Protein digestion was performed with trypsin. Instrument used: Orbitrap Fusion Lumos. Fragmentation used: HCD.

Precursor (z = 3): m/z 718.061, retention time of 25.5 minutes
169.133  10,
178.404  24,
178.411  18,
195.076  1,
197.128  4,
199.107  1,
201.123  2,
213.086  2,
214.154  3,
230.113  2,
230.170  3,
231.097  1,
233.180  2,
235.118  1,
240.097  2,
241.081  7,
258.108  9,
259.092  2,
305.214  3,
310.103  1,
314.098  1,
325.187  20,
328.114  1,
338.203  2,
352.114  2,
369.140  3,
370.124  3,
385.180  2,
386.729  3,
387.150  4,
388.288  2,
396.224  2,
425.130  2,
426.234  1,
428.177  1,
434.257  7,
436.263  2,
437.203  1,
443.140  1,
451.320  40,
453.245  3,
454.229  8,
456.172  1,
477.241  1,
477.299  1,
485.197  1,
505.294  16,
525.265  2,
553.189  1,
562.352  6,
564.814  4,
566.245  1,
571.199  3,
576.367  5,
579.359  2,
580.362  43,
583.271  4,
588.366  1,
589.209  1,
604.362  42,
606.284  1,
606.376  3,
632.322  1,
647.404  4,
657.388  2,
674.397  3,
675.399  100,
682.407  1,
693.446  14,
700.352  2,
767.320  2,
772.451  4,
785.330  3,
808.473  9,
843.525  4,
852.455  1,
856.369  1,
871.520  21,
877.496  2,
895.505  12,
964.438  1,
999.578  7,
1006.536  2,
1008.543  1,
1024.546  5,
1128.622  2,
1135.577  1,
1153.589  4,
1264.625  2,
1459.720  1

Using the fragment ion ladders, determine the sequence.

The 3+ precursor ion, m/z 718.061, has neutral mass 2151.161 Da.

y ladder as read from the C-terminus, with water plus a proton (19.018) as the base:
y1 451.320: +432.302 = K(+304.21)
y2 580.362: +129.042 = E
y3 693.446: +113.084 = L/I
y4 808.473: +115.027 = D
y5 895.505: +87.032 = S
y6 1024.546: +129.041 = E
y7 1153.589: +129.043 = E
The whole peptide (MH+) lies 998.58 above the last y ion, matching a gap of unknown composition

b series, N-terminal residue first, counted from a proton (1.007):
b1 434.257: +433.250 = E with the terminal +304.21
b2 505.294: +71.037 = A
b3 604.362: +99.068 = V
b4 675.399: +71.037 = A
b5 772.451: +97.052 = P
b6 871.520: +99.069 = V
b7 999.578: +128.058 = Q
b8 1128.622: +129.044 = E
b(n) 1459.720: +331.098 = a gap of unknown composition
Interval from the last b ion to the full peptide (MH+ less H2O): 674.44 = a gap of unknown composition

The peptide comes out as (tmtpro)-EAVAPVQEESDLEK(tmtpro), calculated mass 2151.156 Da. The mass differences alone cannot distinguish L from I.

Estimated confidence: 99%
Fragment ions: y1+ at 451.320, y2+ at 580.362, y3+ at 693.446, y4+ at 808.473, y5+ at 895.505, y6+ at 1024.546, y7+ at 1153.589, b1+ at 434.257, b2+ at 505.294, b3+ at 604.362, b4+ at 675.399, b5+ at 772.451, b6+ at 871.520, b7+ at 999.578, b8+ at 1128.622, b11+ at 1459.720, y2-H2O+ at 562.352, y4-NH3++ at 396.224, y5-H2O+ at 877.496, y6-H2O+ at 1006.536, y7-H2O+ at 1135.577, y8-NH3+ at 1264.625, y8-H2O++ at 632.322, b4-H2O+ at 657.388, a2+ at 477.299, a3+ at 576.367, a4+ at 647.404, a6+ at 843.525, internal PV-CO at 169.133, internal PV at 197.128, internal QE-CO at 230.113, internal EE-CO at 231.097, internal QE-H2O at 240.097, internal EE-H2O at 241.081, internal QE at 258.108, internal EE at 259.092, internal PVQ at 325.187, internal QEE-H2O at 369.140, internal QEE at 387.150, internal PVQE at 454.229, internal PVQEE at 583.271, cleaved tag at 305.214